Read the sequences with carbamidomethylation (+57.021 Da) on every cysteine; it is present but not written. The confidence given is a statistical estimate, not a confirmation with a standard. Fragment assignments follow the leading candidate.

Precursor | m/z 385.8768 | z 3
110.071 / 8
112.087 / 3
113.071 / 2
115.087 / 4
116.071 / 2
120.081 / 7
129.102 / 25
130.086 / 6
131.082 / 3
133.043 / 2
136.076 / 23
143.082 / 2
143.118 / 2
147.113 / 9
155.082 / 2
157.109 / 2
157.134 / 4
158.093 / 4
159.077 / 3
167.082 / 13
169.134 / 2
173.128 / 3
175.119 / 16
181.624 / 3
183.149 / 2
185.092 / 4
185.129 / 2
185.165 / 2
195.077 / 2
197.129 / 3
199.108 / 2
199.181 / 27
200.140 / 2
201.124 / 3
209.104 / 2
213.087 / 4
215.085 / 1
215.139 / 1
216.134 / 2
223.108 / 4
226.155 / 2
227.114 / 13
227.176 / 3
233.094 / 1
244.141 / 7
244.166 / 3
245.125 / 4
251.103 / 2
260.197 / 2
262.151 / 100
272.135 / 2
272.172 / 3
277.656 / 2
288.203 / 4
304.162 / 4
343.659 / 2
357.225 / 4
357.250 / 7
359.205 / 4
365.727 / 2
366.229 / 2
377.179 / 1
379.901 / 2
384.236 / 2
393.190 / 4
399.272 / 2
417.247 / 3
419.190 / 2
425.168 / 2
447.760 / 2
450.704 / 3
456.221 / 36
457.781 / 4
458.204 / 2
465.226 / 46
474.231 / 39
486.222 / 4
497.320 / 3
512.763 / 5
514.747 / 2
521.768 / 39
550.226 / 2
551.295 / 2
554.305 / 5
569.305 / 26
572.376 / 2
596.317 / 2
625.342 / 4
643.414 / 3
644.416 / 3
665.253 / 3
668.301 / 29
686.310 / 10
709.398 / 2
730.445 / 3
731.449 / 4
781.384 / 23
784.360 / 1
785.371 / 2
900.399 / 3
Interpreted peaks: y1+ +R 175.119, y2+ +S 262.151, y3+ +D 377.179, y4+ +P 474.231, y6+ +PD 686.310, y6++ 343.659, y8++ +SR 465.226, y9++ +L 521.768, b2+ +LL 227.176, y1-H2O+ 157.109, y1-NH3+ 158.093, y2-H2O+ 244.141, y2-NH3+ 245.125, y4-H2O+ 456.221, y6-H2O+ 668.301, y9-H2O++ 512.763, a2+ 199.181, internal-LS-CO 173.128, internal-PD-CO 185.092, internal-LS 201.124, internal-PD 213.087, internal-LSR 357.225, internal-PDPD 425.168, immonium R-NH3 112.087
ID: LLSRPDPDSR (confidence 0.99)
Theoretical neutral mass: 1154.6044 Da
Precursor mass error: +3.6 ppm
Cleavages seen: 7 of 9
Precursor neutral mass: 1154.609 Da
Order taken from the database: S3-R4, P5-D6
Likely co-fragmented peptide: LAADCAHELR [z=3] - b2+ 185.129, y2+ 288.203, y3+ 417.247, y4+ 554.305, y5+ 625.342, y6+ 785.371, y7+ 900.399

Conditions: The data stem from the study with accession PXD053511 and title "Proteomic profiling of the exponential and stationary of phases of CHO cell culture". Taxon: Cricetulus griseus. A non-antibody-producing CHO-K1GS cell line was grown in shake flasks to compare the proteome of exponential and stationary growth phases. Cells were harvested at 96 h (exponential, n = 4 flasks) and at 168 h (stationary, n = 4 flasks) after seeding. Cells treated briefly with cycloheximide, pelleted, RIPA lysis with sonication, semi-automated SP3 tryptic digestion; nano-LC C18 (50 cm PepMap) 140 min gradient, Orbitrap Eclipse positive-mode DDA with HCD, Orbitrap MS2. Sample conditions: strain: CHO-K1GS (non-antibody producing); material: cell pellet; medium: CD FortiCHO with 4 mM L-glutamine; treatment: cycloheximide before harvest; dose: 100 µg/ml for 5 min; time: 96 h (exponential phase). Digestion was done with trypsin. Acquired on Orbitrap Eclipse with HCD.